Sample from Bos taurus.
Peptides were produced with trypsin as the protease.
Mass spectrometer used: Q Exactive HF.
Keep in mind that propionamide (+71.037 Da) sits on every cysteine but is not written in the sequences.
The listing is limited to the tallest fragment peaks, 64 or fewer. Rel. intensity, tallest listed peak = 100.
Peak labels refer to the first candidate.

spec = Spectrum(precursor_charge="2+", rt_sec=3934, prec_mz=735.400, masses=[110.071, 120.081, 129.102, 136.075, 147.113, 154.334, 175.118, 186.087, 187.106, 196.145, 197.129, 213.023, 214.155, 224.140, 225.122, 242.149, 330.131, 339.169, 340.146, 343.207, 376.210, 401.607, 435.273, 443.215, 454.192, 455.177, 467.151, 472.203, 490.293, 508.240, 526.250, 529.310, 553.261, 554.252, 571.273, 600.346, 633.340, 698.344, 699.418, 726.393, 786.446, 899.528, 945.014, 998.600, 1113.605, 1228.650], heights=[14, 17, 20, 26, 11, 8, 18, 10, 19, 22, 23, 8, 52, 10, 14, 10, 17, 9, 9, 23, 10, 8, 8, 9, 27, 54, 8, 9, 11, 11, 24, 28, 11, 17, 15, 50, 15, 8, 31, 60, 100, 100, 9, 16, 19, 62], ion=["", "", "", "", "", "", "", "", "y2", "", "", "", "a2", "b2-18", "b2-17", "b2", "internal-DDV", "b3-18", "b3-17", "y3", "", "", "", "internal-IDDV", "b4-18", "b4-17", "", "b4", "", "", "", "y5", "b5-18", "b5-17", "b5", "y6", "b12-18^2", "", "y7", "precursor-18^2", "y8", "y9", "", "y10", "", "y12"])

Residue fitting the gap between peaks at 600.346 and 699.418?
The two peaks differ by 99.072; this matches valine (V), residue mass 99.068.

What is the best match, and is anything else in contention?
QIDDVLSVASVRPA [0.99]

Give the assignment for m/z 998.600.
The signal at m/z 998.600 corresponds to y10, namely the last 10 residues (VLSVASVRPA), charge 1+.

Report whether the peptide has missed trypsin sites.
Zero.

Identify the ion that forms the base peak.
That peak, m/z 899.528, is y9: the last 9 residues (LSVASVRPA), charge 1+.

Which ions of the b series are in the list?
b2, b4 and b5.